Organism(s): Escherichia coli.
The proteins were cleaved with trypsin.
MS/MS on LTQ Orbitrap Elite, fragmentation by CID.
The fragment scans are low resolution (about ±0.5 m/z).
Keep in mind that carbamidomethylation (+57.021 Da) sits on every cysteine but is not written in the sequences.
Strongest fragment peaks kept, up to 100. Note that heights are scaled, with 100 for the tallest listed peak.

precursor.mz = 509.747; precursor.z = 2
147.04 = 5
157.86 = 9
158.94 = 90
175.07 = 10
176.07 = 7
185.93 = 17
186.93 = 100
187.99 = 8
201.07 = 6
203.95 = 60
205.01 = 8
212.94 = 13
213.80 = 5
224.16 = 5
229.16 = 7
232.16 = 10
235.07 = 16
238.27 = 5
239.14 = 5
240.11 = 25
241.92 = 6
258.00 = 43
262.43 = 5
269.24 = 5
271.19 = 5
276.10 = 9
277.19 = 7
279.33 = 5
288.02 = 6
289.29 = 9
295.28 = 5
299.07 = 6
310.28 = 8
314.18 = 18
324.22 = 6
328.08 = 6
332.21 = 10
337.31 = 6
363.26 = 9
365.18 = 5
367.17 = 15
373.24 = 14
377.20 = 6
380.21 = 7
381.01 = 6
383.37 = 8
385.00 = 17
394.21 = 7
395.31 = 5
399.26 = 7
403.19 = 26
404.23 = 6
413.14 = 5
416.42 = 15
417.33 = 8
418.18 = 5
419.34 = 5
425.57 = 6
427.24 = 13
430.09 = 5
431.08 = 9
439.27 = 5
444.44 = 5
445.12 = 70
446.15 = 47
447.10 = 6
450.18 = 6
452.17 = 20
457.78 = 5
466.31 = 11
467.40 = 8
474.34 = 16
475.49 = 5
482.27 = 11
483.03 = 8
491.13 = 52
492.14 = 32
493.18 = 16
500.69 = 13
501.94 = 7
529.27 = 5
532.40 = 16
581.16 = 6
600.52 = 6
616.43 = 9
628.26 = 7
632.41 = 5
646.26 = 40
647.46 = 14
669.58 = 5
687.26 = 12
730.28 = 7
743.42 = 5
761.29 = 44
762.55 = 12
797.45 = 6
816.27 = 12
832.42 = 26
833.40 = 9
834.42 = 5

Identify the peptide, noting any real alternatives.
{"DAADNEAKGK": "near certain"}

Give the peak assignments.
147.04 (y1), 158.94 (a2), 186.93 (b2), 203.95 (y2), 240.11 (b3-H2O), 258.00 (b3), 314.18 (y3-H2O), 332.21 (y3), 373.24 (b4), 403.19 (y4), 404.23 (y4 isotope), 452.17 (y9^2+), 500.69 (prec-H2O^2+), 532.40 (y5), 628.26 (y6-H2O), 646.26 (y6), 647.46 (y6 isotope), 687.26 (b7), 761.29 (y7), 832.42 (y8), 833.40 (y8 isotope)

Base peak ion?
You are looking at b2 at m/z 186.93, which corresponds to the first 2 residues (DA), charge 1+.

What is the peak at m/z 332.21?
The signal at m/z 332.21 corresponds to y3, namely the last 3 residues (KGK), charge 1+.